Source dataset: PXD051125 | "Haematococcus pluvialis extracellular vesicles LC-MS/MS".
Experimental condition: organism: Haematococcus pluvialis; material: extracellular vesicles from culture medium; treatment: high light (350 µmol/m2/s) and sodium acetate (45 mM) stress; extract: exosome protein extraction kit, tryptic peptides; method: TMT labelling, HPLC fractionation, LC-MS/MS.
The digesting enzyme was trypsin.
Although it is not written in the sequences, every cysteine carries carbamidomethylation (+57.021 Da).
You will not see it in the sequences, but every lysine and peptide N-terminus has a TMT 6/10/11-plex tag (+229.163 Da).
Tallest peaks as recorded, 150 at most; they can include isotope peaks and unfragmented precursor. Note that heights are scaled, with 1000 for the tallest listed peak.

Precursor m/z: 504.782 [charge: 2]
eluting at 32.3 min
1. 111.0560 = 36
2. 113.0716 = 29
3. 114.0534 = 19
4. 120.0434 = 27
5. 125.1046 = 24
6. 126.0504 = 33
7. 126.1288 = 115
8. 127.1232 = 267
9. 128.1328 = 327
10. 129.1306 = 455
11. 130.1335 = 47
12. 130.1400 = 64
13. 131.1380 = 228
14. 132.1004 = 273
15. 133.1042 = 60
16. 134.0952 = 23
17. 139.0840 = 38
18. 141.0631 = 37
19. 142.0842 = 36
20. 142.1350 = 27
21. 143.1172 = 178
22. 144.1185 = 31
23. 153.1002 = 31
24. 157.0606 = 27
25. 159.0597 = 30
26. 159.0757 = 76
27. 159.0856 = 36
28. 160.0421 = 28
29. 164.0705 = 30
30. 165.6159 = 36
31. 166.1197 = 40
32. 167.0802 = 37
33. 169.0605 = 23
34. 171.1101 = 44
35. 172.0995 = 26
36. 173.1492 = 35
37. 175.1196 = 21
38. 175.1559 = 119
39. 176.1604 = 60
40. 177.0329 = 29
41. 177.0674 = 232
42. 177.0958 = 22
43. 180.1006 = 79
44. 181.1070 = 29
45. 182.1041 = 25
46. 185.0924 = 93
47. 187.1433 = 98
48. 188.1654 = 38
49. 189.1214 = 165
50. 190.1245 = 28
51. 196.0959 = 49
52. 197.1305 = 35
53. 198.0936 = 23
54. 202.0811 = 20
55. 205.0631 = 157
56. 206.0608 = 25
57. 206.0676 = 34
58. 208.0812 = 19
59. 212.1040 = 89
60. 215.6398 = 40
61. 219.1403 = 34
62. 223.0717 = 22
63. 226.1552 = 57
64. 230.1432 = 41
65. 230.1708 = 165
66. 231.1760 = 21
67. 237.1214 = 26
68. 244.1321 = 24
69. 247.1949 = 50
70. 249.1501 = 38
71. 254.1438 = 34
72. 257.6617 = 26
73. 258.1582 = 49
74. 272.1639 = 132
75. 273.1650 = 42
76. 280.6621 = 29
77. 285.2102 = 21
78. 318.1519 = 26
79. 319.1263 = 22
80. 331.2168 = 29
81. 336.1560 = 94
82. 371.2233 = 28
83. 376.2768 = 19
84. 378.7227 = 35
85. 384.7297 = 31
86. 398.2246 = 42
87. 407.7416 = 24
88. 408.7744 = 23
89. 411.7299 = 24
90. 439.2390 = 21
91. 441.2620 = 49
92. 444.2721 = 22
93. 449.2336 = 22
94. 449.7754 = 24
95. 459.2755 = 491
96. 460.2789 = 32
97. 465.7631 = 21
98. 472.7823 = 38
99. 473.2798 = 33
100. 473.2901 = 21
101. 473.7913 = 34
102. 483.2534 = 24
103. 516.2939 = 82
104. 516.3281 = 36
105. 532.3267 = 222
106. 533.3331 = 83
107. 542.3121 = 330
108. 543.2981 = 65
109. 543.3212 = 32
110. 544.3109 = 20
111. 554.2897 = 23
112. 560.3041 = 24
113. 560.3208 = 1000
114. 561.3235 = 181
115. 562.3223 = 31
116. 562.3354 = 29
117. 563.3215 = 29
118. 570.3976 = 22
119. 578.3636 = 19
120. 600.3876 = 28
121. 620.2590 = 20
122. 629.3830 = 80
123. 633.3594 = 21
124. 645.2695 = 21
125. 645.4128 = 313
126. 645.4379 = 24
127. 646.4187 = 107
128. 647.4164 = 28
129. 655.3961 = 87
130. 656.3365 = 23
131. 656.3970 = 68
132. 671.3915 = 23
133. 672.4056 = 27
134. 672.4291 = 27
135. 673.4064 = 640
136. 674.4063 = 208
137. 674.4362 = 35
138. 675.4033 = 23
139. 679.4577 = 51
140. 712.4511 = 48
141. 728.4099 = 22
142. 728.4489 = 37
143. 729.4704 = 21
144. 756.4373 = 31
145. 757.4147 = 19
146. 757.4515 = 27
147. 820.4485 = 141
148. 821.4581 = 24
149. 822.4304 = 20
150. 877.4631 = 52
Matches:
1) TQTIM[Oxidation]GL, very high
Molecular formula: C40[13C]4H78N9[15N]O14S; Bond coverage: 6 of 6; Residues the ladder does not order: none
Identified fragments: 132.10 y1 | 189.12 y2 | 336.16 y3 | 449.23 y4 | 331.22 b1 | 459.28 b2 | 560.32 b3 | 673.41 b4 | 820.45 b5 | 877.46 b6 | 441.26 b2-H2O | 542.31 b3-H2O | 543.30 b3-NH3 | 655.40 b4-H2O | 532.33 a3 | 645.41 a4 | 472.78 p-CH4SO^2 | 177.07 int(M[Oxidation]G-CO) | 205.06 int(M[Oxidation]G) | 230.17 tag ion | 126.13 reporter ion | 127.12 reporter ion | 128.13 reporter ion | 129.13 reporter ion | 130.13 reporter ion | 130.14 reporter ion | 131.14 reporter ion | 133.10 y1 M+1 | 190.12 y2 M+1 | 206.07 int(M[Oxidation]G) M+1 | 231.18 tag ion M+1 | 460.28 b2 M+1 | 473.28 p-CH4SO^2 M+1 | 533.33 a3 M+1 | 561.32 b3 M+1 | 562.32 b3 M+2 | 646.42 a4 M+1 | 647.42 a4 M+2 | 656.40 b4-H2O M+1 | 674.41 b4 M+1 | 675.40 b4 M+2 | 821.46 b5 M+1